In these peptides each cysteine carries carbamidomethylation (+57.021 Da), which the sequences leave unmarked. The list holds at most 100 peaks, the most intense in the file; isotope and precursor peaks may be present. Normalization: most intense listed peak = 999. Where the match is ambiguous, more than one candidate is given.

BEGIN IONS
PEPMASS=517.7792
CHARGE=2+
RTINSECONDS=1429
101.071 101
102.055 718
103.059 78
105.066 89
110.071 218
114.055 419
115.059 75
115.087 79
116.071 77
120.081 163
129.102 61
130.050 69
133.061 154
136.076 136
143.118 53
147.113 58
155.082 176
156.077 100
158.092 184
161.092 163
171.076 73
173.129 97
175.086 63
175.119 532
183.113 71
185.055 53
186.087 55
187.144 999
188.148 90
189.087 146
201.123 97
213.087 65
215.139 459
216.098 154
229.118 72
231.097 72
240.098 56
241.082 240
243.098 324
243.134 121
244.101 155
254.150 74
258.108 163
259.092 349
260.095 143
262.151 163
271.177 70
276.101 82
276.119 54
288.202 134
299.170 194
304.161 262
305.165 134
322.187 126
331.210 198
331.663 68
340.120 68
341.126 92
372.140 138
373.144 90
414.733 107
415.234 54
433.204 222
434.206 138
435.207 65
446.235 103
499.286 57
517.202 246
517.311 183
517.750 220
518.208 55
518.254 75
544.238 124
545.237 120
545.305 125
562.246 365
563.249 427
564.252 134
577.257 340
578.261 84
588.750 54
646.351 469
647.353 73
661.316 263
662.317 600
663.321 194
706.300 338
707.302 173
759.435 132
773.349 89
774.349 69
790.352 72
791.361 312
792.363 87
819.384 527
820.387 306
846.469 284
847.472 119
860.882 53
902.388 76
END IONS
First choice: TSSITVDGVR [99%]
PTMs: none | Formula: C42H75N13O17 | Theoretical neutral mass: 1033.5404 Da | Precursor error: +3.3 ppm | Share of listed intensity explained: 17% | Bond coverage: 7 of 9 | Protein: Probable membrane glycine and proline rich protein (Rv1097c, O53445) | Position in protein: 222-231 | Species: Mycobacterium tuberculosis | Neutral mass: 1033.544 Da | Residues the ladder does not order: T1-S2, G8-V9
Fragment matches: 158.09 = y1-NH3, 161.09 = a2, 171.08 = b2-H2O, 175.12 = y1, 189.09 = b2, 258.11 = b3-H2O, 276.12 = b3, 331.21 = y3, 414.73 = y8-H2O²⁺, 415.23 = y8-H2O²⁺+i, 446.24 = y4, 545.31 = y5, 646.35 = y6, 647.35 = y6+i, 759.44 = y7, 846.47 = y8, 847.47 = y8+i

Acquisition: Species in the dataset: Homo sapiens and Mycobacterium tuberculosis H37Rv. Enzyme used for proteolysis: trypsin. Run on Q Exactive HF-X.